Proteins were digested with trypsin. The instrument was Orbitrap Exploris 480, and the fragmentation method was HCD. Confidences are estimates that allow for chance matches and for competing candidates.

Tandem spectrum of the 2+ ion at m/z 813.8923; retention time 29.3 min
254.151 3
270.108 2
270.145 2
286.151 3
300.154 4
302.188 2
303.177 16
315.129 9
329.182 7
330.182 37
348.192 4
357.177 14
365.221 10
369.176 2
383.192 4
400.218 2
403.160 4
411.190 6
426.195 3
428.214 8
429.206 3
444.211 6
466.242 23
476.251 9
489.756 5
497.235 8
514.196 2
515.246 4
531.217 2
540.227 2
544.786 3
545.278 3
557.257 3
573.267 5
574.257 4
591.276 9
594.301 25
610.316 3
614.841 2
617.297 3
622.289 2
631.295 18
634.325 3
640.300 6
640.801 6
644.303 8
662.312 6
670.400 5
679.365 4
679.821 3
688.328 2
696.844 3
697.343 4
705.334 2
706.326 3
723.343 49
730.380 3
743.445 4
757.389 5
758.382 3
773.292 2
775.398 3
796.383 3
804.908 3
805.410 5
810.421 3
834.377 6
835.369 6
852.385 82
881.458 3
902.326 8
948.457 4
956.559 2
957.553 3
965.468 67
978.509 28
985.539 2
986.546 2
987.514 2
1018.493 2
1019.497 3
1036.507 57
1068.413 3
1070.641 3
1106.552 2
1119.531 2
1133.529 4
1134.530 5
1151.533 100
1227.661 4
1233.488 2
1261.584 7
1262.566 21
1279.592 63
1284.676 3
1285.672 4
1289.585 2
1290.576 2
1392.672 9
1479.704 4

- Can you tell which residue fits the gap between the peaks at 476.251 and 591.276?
  A difference of 115.025 is observed; it matches aspartate (D), residue mass 115.027.

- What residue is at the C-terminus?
  It is arginine (R).

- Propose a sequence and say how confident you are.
  FSIQDALEEQYQR
Estimated confidence: 99%

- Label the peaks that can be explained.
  [(286.151, "y2-NH3"), (300.154, "DAL internal"), (303.177, "y2"), (315.129, "QDA internal"), (329.182, "SIQ internal"), (330.182, "b3-H2O"), (348.192, "b3"), (357.177, "IQD internal"), (428.214, "IQDA internal"), (444.211, "SIQD internal"), (466.242, "y3"), (476.251, "b4"), (573.267, "b5-H2O"), (574.257, "b5-NH3"), (591.276, "b5"), (594.301, "y4"), (631.295, "y10-H2O(2+)"), (634.325, "a6"), (640.300, "y10(2+)"), (640.801, "y10(2+)+i"), (644.303, "b6-H2O"), (662.312, "b6"), (688.328, "y11-NH3(2+)"), (696.844, "y11(2+)"), (697.343, "y11(2+)+i"), (705.334, "y5-H2O"), (723.343, "y5"), (757.389, "b7-H2O"), (775.398, "b7"), (834.377, "y6-H2O"), (852.385, "y6"), (965.468, "y7"), (1018.493, "y8-H2O"), (1019.497, "y8-H2O+i"), (1036.507, "y8"), (1133.529, "y9-H2O"), (1134.530, "y9-H2O+i"), (1151.533, "y9"), (1261.584, "y10-H2O"), (1262.566, "y10-NH3"), (1279.592, "y10"), (1392.672, "y11"), (1479.704, "y12")]
Likely also present: YGHNEGDEPSFTQPAMYDIIR [z=3] - y6 810.421, y7 881.458, b8 902.326, y8 978.509, b11 1233.488